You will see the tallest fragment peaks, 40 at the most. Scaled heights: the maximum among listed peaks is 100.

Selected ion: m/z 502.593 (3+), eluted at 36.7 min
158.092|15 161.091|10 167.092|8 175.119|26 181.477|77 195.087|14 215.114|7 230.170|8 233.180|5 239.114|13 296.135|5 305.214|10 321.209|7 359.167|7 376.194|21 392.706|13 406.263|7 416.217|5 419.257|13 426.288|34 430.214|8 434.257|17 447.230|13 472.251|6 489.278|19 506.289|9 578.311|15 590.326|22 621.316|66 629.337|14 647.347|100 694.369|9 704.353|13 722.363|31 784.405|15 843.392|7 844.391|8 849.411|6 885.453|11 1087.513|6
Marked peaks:
158.092  y1-17
167.092  int. HG-28
175.119  y1
195.087  int. HG
215.114  y2-17
239.114  int. TH
296.135  int. THG
305.214  intact tag
359.167  y4-17
376.194  y4
392.706  y8(2+)
419.257  b1
430.214  b5(2+)
472.251  y5-17
489.278  y5
506.289  b2
590.326  y6
621.316  b3
629.337  y7-18
647.347  y7
694.369  a4
704.353  b4-18
722.363  b4
784.405  y8
885.453  y9
1087.513  y11
Proposed sequence: (+304.21)-NSDTHGTLGSGR
How sure: 99%
Modifications: a TMTpro tag on the N-terminus
Formula: C54[13C]7H101N19[15N]2O23
Calculated mass: 1504.7555 Da
Bond coverage: 9 of 11
Neutral mass: 1504.757 Da
Residues whose order the peaks leave open: G9-G11

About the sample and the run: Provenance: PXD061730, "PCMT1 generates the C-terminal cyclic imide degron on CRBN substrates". The study covers Homo sapiens and Mus musculus. Sample details: run type: fraction series; material: hippocampus; tmt channels: wild type and Crbn knockout mice (4 each); fraction: 14. Proteolysis: trypsin. These are HCD spectra acquired on Orbitrap Eclipse.